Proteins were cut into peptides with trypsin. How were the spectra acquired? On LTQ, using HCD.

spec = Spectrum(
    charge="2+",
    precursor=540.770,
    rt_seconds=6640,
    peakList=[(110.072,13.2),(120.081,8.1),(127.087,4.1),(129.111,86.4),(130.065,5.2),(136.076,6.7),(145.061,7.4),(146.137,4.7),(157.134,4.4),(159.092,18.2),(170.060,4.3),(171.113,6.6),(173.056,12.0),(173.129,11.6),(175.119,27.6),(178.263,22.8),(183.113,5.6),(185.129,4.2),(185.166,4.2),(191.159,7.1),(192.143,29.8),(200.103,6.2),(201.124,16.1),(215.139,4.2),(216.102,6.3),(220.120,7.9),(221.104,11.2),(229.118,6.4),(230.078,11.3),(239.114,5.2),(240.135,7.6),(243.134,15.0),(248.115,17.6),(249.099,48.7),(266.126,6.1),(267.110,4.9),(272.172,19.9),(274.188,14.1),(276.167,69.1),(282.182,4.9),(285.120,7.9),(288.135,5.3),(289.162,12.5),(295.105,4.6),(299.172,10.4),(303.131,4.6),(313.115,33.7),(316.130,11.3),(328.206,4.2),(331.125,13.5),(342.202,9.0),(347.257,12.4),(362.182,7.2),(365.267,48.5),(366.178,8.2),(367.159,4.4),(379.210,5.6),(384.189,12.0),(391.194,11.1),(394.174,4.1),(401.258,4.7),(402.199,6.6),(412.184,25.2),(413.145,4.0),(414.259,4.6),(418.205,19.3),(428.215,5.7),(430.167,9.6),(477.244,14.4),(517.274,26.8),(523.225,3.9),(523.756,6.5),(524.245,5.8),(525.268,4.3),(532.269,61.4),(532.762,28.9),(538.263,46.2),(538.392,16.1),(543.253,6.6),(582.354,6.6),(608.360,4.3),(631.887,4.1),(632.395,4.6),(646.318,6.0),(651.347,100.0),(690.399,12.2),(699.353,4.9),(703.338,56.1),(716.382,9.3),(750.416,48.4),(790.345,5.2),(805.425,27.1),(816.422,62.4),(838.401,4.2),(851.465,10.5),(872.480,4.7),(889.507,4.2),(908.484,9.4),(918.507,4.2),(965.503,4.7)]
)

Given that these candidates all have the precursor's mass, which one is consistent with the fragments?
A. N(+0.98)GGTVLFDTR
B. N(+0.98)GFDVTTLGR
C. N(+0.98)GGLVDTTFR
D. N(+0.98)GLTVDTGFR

A, N(+0.98)GGTVLFDTR. Tally of matched b and y ions: 12 for A, 4 for B, 6 for C and 5 for D.

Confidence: 0.99
Peak labels:
120.081,Imm-F
145.061,a2
173.056,b2
175.119,y1
230.078,b3
276.167,y2
303.131,a4
313.115,b4-H2O
331.125,b4
391.194,y3
412.184,b5-H2O
525.268,b6-H2O
538.263,y4
651.347,y5
750.416,y6
851.465,y7
908.484,y8
965.503,y9